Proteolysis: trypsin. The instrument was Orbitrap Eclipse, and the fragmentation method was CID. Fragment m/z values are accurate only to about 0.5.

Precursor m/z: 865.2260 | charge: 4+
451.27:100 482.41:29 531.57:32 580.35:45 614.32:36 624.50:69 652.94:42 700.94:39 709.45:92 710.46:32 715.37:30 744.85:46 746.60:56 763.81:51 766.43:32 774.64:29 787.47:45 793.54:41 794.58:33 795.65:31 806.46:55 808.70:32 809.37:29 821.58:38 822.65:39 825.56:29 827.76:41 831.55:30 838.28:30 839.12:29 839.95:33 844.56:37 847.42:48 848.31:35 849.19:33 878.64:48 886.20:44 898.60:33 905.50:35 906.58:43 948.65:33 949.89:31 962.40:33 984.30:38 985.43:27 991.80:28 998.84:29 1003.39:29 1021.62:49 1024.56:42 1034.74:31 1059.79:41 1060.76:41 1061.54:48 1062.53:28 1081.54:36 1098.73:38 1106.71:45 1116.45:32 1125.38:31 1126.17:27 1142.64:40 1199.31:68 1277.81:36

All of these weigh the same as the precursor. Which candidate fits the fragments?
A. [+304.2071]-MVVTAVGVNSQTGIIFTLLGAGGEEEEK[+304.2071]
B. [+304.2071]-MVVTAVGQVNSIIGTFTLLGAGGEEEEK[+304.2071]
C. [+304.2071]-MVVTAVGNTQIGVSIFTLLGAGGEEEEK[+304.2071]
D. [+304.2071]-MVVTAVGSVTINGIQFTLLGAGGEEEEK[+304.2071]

Choose A, [+304.2071]-MVVTAVGVNSQTGIIFTLLGAGGEEEEK[+304.2071]. Matched b and y ions per candidate: 15 for A, 10 for B, 11 for C and 11 for D.

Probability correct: 0.99
Ion assignments: 451.27: y1 +K[+304.2071]; 580.35: y2 +E; 709.45: y3 +E; 1024.56: y6 +GEE; 1081.54: y7 +G; 984.30: y16^2; 1034.74: y17^2 +T; 1098.73: y18^2 +Q; 1199.31: y20^2 +NS; 806.46: b5; 905.50: b6 +V; 1061.54: b8 +GV; 831.55: b14^2; 1125.38: b19^2; 710.46: y3 M+1; 1062.53: b8 M+1